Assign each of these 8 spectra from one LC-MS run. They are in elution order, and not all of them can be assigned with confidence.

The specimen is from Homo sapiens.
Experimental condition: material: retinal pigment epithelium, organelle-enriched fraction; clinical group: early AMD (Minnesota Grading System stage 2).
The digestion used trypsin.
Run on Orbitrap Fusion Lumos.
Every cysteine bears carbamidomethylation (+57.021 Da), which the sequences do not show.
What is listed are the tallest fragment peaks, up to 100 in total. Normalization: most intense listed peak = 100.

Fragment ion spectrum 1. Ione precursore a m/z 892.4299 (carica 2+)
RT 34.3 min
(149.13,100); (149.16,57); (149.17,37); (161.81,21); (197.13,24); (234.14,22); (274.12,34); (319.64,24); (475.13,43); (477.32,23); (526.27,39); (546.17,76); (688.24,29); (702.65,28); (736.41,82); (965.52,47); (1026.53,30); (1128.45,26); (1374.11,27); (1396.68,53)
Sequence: ICGTGGCLASAPLHQNK
Match confidence: 90%
Modified residues: only the fixed ones
Explained intensity: 25%
Interpreted peaks:
b2	274.12
y4	526.27
y6	736.41
y9	965.52

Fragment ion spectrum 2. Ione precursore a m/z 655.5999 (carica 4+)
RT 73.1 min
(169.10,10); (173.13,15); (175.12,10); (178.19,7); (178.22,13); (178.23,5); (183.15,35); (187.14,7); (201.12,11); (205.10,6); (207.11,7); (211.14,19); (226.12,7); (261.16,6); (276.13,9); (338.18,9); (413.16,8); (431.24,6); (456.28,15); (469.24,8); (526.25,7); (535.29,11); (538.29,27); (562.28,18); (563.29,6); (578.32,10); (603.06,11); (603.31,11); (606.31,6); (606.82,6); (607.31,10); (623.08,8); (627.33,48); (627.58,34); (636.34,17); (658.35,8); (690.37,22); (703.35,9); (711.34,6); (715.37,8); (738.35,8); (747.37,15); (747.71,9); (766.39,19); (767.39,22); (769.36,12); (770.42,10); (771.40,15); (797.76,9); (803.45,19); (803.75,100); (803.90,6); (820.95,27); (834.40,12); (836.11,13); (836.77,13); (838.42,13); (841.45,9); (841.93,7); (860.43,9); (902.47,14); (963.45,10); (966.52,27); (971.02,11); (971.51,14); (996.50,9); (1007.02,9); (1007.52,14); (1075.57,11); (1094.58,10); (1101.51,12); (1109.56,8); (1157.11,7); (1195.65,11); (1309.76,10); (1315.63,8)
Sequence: LPPATQAHYGGAFLTKYLKMQQR
Match confidence: 99%
Modified residues: none
Explained intensity: 47%
Interpreted peaks:
y1	175.12
a2	183.15
b2	211.14
int. GAF	276.13
y3	431.24
int. PATQA	469.24
y4	562.28
y21⁴⁺	603.06
y21⁴⁺ 13C	603.31
b17³⁺	606.31
y22⁴⁺	627.33
y22⁴⁺ 13C	627.58
y5	690.37
y19³⁺	747.71
y20³⁺	771.40
y6	803.45
y21³⁺	803.75
y14²⁺	820.95
y22³⁺	836.11
y15²⁺	902.47
y7	966.52
y16²⁺	971.02
y9	1195.65

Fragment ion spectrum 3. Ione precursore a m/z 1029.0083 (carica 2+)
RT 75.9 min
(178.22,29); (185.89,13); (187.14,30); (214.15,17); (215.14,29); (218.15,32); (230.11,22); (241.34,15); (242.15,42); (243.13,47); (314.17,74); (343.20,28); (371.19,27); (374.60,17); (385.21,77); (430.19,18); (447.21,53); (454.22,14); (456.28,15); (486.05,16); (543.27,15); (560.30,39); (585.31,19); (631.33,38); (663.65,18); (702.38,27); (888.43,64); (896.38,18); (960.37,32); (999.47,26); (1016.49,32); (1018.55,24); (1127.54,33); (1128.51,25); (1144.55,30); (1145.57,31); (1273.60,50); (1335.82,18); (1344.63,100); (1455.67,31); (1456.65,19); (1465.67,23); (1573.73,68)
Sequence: no confident match

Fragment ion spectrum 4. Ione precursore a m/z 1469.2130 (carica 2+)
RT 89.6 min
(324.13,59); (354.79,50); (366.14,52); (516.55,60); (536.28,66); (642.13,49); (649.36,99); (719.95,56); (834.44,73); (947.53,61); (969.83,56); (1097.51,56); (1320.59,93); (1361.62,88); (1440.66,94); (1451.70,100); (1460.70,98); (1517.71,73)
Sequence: GHELVLANIAESDAGVYTCHAANLAGQR
Match confidence: 90%
Modified residues: only the fixed ones
Explained intensity: 52%
Interpreted peaks:
b3	324.13
b5	536.28
b6	649.36
b8	834.44
b9	947.53
y10	1097.51
y12	1361.62
y13	1460.70
y14	1517.71

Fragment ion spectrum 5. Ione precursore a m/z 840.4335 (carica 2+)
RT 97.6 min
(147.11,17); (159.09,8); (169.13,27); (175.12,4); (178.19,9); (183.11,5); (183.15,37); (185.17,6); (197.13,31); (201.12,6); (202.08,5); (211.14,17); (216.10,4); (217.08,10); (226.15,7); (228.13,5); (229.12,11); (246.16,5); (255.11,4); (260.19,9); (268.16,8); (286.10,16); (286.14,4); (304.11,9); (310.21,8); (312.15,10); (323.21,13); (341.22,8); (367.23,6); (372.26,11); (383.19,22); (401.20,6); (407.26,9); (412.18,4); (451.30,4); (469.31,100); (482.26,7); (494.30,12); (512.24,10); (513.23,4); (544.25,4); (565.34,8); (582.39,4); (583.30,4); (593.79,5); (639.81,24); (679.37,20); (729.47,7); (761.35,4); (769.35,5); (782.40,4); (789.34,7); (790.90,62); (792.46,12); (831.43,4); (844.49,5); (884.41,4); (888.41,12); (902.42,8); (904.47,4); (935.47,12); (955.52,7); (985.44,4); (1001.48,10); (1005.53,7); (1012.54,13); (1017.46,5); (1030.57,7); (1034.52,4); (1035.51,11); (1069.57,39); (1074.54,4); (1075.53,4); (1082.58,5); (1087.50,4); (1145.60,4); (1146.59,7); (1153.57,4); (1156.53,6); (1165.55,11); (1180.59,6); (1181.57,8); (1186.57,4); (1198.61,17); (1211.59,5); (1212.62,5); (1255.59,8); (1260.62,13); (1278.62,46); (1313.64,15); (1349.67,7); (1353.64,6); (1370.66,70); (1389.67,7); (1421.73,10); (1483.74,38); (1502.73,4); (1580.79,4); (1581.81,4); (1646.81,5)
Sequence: VPLGDEGGYINASFIK
Match confidence: 99%
Modified residues: none
Explained intensity: 52%
Interpreted peaks:
y1	147.11
a2	169.13
int. PL-CO	183.15
b2	197.13
int. PL	211.14
int. IN	228.13
y2	260.19
int. PLG	268.16
int. LGD	286.14
b3	310.21
b4	367.23
int. PLGD	383.19
y3	407.26
b5	482.26
y4	494.30
int. PLGDE	512.24
y5	565.34
y6	679.37
y15²⁺	790.90
y7	792.46
precursor-H2O²⁺	831.43
b9	888.41
y8	955.52
b10	1001.48
y9	1012.54
y10	1069.57
y11-H2O	1180.59
y11-NH3	1181.57
b12	1186.57
y11	1198.61
b13-H2O	1255.59
y12	1313.64
y13-NH3	1353.64
y13	1370.66
y14	1483.74
y15	1580.79
y15 13C	1581.81

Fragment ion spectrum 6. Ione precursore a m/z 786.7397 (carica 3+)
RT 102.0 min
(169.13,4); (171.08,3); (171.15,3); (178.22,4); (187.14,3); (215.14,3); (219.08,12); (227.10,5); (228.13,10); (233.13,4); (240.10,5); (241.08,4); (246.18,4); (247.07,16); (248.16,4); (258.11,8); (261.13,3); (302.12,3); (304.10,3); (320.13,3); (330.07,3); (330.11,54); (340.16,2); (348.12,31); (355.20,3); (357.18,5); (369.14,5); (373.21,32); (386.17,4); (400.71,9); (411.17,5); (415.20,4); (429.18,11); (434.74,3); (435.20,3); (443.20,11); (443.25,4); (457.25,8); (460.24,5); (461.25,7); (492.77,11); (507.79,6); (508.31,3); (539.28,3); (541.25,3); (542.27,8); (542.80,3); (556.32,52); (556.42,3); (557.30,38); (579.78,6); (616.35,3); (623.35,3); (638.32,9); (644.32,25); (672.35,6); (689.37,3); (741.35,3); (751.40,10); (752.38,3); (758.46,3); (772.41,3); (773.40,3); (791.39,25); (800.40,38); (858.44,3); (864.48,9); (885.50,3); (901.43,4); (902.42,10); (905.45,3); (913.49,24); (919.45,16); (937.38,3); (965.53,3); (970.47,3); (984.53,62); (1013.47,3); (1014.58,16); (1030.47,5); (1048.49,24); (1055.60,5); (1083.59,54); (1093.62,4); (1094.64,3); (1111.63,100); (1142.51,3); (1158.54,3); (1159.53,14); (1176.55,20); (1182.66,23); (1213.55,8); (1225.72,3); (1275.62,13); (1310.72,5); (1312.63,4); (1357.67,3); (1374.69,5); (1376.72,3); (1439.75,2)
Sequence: (-17.03)-QVIHPNQIAVVQEQFSPSPEK
Match confidence: 99%
Modified residues: cyclisation to pyroglutamate on the N-terminus
Explained intensity: 49%
Interpreted peaks:
int. PE	227.10
int. VQ	228.13
int. QE-H2O	240.10
int. QE	258.11
y3-H2O	355.20
int. VQE	357.18
y3	373.21
int. QEQ	386.17
b7²⁺	400.71
b8²⁺	457.25
y4	460.24
b4	461.25
b9²⁺	492.77
y5-H2O	539.28
y10-H2O²⁺	579.78
int. PNQIAV	623.35
y11²⁺	638.32
y6	644.32
b6	672.35
a7	772.41
y7	791.39
b7	800.40
a8	885.50
y8-H2O	901.43
y8-NH3	902.42
b8	913.49
y8	919.45
b9	984.53
y9	1048.49
a10	1055.60
b10	1083.59
y10-H2O	1158.54
y10-NH3	1159.53
y10	1176.55
b11	1182.66
y11	1275.62
b12	1310.72
y12-NH3	1357.67
y12	1374.69

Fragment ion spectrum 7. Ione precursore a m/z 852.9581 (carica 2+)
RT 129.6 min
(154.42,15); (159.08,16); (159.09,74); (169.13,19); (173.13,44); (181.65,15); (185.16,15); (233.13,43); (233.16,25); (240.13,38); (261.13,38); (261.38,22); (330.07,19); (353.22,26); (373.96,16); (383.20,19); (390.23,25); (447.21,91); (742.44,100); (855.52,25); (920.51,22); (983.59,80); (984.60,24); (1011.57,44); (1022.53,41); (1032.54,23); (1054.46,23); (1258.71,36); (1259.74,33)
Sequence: M(+15.99)LWFQGAIPAAIATAK
Match confidence: 90%
Modified residues: oxidation on M1
Explained intensity: 59%
Interpreted peaks:
imm. W	159.09
a2	233.13
int. PAA	240.13
b2	261.13
int. AIPA	353.22
b3-CH4SO	383.20
y4	390.23
b3	447.21
y8	742.44
y9	855.52
y11	983.59
y13	1258.71

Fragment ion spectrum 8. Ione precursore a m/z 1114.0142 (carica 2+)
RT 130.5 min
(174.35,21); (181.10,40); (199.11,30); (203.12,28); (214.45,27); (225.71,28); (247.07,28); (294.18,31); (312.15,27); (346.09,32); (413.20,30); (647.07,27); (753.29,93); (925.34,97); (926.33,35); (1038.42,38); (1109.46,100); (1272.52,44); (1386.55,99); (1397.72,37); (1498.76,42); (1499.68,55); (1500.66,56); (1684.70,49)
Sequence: unassigned